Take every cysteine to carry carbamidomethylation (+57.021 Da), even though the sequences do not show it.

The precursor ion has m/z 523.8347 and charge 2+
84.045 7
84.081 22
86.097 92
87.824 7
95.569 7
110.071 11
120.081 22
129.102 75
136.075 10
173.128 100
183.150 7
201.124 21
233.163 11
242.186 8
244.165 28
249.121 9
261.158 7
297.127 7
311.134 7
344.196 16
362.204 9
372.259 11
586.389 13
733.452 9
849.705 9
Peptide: SILFTIKPK (firm, 99%)
PTMs: none
Theoretical neutral mass: 1045.6536 Da
Explained intensity: 86%
Cleavages seen: 5 of 8
Source protein: Collagen alpha-1(XI) chain (Col11a1, P20909)
Observed mass: 1045.655 Da
Peptide ends: one end was not made by the enzyme
Order not fixed by the main ion series: S1-I2, T5-I6, P8-K9
Peaks accounted for:
- 84.081: immonium K-NH3
- 86.097: immonium L/I
- 120.081: immonium F
- 129.102: y1-H2O+
- 173.128: a2+
- 201.124: b2+
- 233.163: int(LF-CO)
- 242.186: int(IK)
- 244.165: y2+
- 249.121: int(FT)
- 261.158: int(LF)
- 344.196: int(LFT-H2O)
- 362.204: int(LFT)
- 372.259: y3+
- 586.389: y5+
- 733.452: y6+

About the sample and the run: Source species: Rattus rattus. Sample details: material: limb bone; extract: acid-insoluble guanidine hydrochloride extract. Protease used: trypsin. The instrument in this experiment was Q Exactive HF.